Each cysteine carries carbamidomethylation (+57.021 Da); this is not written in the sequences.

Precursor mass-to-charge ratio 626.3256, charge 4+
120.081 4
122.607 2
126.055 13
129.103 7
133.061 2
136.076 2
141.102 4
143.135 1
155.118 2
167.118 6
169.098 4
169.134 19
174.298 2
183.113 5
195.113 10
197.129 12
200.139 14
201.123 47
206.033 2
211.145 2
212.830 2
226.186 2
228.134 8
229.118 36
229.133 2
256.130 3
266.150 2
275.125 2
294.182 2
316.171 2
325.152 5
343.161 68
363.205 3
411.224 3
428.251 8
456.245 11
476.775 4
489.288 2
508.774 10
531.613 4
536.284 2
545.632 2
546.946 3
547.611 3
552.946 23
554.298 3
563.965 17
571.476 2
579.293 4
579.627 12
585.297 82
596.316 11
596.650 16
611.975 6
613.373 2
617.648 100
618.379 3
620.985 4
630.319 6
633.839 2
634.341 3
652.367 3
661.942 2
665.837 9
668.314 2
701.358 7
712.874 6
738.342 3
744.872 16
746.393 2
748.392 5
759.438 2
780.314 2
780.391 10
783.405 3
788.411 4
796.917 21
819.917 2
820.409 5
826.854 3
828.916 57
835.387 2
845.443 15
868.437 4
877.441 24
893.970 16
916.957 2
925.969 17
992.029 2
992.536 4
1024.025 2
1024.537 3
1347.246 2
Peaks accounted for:
m/z 141.102: int PA-CO
m/z 167.118: int PP-CO
m/z 169.098: int PA
m/z 169.134: int PV-CO
m/z 195.113: int PP
m/z 197.129: int PV
m/z 200.139: int AK
m/z 201.123: a(2)
m/z 211.145: int IP
m/z 228.134: int LN
m/z 229.118: b(2)
m/z 256.130: int PAS
m/z 266.150: int PPA
m/z 294.182: int PVP
m/z 325.152: b(3)-H2O
m/z 343.161: b(3)
m/z 363.205: int PPPA
m/z 428.251: a(4)
m/z 456.245: b(4)
m/z 476.775: y(8)-CH4SO^2
m/z 508.774: y(8)^2
m/z 552.946: y(15)^3
m/z 585.297: y(16)^3
m/z 617.648: y(17)^3
m/z 630.319: y(10)^2
m/z 633.839: y(11)-CH4SO^2
m/z 634.341: y(11)-CH4SO^2 M+1
m/z 652.367: b(6)
m/z 665.837: y(11)^2
m/z 701.358: y(12)^2
m/z 712.874: y(13)-CH4SO^2
m/z 744.872: y(13)^2
m/z 748.392: y(14)-CH4SO^2
m/z 780.391: y(14)^2
m/z 796.917: y(15)-CH4SO^2
m/z 819.917: y(15)-H2O^2
m/z 820.409: y(15)-NH3^2
m/z 828.916: y(15)^2
m/z 845.443: y(16)-CH4SO^2
m/z 868.437: y(16)-H2O^2
m/z 877.441: y(16)^2
m/z 893.970: y(17)-CH4SO^2
m/z 916.957: y(17)-H2O^2
m/z 925.969: y(17)^2
m/z 992.029: y(19)-CH4SO^2
m/z 992.536: y(19)-CH4SO^2 M+1
m/z 1024.025: y(19)^2
Candidate: DLNIPVPPPASAANEPNAKRQRM(+15.99)
Assignment confidence: 0.99
Elemental formula: C106H176N34O34S | Calculated mass: 2501.2809 Da | Intensity explained: 80% | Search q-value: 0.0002 | Measured neutral mass: 2501.273 Da

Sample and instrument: The biological source of the sample is Trichoplusia ni. Experimental condition: strain: High Five cells; material: purified recombinant human UBR4/KCMF1/CALM1 complex with copurified insect proteins; extract: HisTrap affinity and size-exclusion purification. The digestion used Asp-N. The peptide ions were fragmented by HCD; the mass spectrometer was Orbitrap Exploris 480.